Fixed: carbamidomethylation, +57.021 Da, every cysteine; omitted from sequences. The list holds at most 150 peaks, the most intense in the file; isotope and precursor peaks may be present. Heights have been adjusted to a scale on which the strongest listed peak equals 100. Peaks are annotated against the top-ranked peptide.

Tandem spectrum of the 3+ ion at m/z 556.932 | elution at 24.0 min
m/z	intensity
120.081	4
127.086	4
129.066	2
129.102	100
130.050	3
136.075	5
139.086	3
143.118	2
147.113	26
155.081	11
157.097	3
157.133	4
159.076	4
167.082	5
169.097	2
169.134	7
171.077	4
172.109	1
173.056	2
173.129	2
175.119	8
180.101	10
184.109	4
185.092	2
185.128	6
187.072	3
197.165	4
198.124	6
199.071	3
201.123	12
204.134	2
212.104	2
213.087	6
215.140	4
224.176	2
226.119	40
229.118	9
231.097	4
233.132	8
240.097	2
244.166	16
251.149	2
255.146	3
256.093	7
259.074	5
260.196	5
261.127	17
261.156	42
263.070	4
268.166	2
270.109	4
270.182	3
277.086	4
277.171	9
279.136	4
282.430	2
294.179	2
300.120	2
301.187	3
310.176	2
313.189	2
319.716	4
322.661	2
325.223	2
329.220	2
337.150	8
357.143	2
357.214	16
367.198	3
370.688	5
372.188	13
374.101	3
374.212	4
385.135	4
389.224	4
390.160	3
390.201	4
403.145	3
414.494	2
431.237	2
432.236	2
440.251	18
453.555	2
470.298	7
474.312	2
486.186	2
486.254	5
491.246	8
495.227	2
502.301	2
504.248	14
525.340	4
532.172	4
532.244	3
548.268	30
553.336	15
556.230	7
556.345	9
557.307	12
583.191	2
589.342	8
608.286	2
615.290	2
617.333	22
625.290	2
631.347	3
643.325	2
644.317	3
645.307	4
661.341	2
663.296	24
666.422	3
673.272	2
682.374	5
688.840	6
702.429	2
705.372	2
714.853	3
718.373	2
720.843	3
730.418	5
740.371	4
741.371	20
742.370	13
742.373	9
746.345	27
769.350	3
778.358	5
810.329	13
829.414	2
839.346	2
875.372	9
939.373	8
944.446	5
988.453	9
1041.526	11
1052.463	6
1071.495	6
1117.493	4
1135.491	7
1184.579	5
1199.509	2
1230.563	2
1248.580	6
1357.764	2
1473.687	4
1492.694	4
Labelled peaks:
mz,ion
147.113,y1 +K
261.156,y2 +N
390.201,y3 +E
491.246,y4 +T
548.268,y5 +G
663.296,y6 +D
810.329,y7 +M(+15.99)
939.373,y8 +E
1052.463,y9 +I
720.843,y12 2+ +KLM(+15.99)
778.358,y13 2+ +D
229.118,b2 +ID
357.214,b3 +K
470.298,b4 +L
617.333,b5 +M(+15.99)
730.418,b6 +I
129.102,y1-H2O
372.188,y3-H2O
875.372,y8-CH4SO
988.453,y9-CH4SO
1135.491,y10-CH4SO
1248.580,y11-CH4SO
688.840,y12-CH4SO 2+
769.350,y13-H2O 2+
553.336,b5-CH4SO
666.422,b6-CH4SO
201.123,a2
329.220,a3
589.342,a5
374.212,LM(+15.99)I internal
389.224,KLM(+15.99) internal
403.145,DGTE internal
504.248,DKLM(+15.99) internal
Top candidate: IDKLM(+15.99)IEM(+15.99)DGTENK [very high]
Molecular formula: C68H117N17O27S2; Calculated mass: 1667.7746 Da; Explained intensity: 45%; Bonds covered: 13 of 13; From protein: phosphopyruvate hydratase (ENO1, A0A8P0PFC0); Position in protein: 96-109; Species: Canis lupus; Residues the ladder does not order: none

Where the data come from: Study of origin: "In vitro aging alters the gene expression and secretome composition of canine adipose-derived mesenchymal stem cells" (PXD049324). The sample originates from Canis lupus familiaris. Recorded for this sample: strain: adipose-derived mesenchymal stem cells; material: secretome (conditioned culture medium); health: healthy donor; medium: serum-free DMEM low glucose, 48 h; extract: TCA/deoxycholate protein precipitation, trypsin digest. Digestion enzyme: trypsin. The experiment used Q Exactive Plus as its mass spectrometer.